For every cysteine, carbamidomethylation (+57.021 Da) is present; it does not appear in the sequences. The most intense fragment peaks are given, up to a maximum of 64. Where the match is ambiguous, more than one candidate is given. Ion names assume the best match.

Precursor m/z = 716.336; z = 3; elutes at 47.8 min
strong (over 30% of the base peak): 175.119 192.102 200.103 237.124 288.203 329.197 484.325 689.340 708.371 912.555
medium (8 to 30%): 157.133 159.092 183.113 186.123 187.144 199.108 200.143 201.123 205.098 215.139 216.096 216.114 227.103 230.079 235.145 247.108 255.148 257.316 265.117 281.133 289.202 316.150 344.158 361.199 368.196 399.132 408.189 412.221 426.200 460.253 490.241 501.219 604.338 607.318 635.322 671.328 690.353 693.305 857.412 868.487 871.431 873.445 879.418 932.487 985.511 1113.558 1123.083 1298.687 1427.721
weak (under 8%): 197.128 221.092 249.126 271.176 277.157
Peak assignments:
y(1)+	175.119
a(2)+	237.124
b(2)-H2O+	247.108
b(2)+	265.117
y(2)-NH3+	271.176
y(2)+	288.203
int PEGK	412.221
y(4)+	460.253
y(5)+	607.318
y(6)-H2O+	690.353
y(6)+	708.371
y(7)+	871.431
y(9)+	1113.558
y(11)+	1298.687
y(12)+	1427.721
Leading candidate: YTEDNPEGKELYTFGDIR [very high, 99%]
PTMs: none
Formula: C95H139N23O34
Matched intensity: 33%
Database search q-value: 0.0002
Protein's organism: Elysia crispata
Observed mass: 2145.986 Da

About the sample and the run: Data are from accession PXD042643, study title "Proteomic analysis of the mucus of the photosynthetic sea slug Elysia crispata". The analysed material came from Elysia crispata. Sample conditions: material: mucus; time: adult. The proteins had been digested by trypsin. The peptide ions were fragmented by HCD; the mass spectrometer was Q Exactive.